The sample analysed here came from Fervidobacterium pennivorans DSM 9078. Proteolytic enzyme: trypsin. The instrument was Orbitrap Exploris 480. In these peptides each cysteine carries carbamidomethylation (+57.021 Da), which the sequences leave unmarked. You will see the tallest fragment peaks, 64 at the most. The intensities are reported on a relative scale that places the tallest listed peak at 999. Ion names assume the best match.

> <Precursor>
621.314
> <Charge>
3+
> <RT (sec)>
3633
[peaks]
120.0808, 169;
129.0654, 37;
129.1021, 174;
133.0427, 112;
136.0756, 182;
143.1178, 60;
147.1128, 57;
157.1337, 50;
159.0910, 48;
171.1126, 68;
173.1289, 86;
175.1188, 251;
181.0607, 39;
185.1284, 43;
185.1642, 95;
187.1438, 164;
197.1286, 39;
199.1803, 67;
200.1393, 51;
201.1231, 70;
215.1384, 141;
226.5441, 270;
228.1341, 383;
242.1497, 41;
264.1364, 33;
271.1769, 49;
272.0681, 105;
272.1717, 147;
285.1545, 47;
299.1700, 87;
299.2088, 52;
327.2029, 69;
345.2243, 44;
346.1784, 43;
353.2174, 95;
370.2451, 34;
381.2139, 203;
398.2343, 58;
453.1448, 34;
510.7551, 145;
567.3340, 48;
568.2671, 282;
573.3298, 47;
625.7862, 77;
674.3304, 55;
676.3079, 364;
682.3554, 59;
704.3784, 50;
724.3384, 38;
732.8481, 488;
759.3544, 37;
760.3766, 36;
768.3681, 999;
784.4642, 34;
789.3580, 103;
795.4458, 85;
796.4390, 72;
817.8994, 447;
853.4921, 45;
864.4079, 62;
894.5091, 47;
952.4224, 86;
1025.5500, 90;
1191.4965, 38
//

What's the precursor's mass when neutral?
In daltons, 1860.920, from (m/z − 1.00728) × 3.

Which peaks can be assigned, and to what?
175.1188: y1 +R, 345.2243: y3 +VA, 573.3298: y5 +VE, 704.3784: y6 +M, 864.4079: y7 +C, 510.7551: y8^2+ +R, 568.2671: y9^2+ +D, 625.7862: y10^2+ +D, 676.3079: y11^2+ +T, 732.8481: y12^2+ +I, 768.3681: y13^2+ +A, 817.8994: y14^2+ +V, 228.1341: b3 +GGI, 327.2029: b4 +V, 398.2343: b5 +A, 759.3544: b14^2+, 724.3384: y12-NH3^2+, 200.1393: a3, 299.2088: a4, 370.2451: a5, 143.1178: int(GI-CO), 157.1337: int(AI-CO), 171.1126: int(GI), 185.1284: int(AI), 187.1438: int(IT-CO), 197.1286: int(IT-H2O), 215.1384: int(IT), 133.0427: imm C(cam)

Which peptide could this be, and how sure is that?
GGIVAITDDRCMVEVAR
Est. probability: 99%

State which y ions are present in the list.
y1, y3, y5, y6, y7, y8, y9, y10, y11, y12, y13 and y14.

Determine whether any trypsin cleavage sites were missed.
1, C-terminal to R10.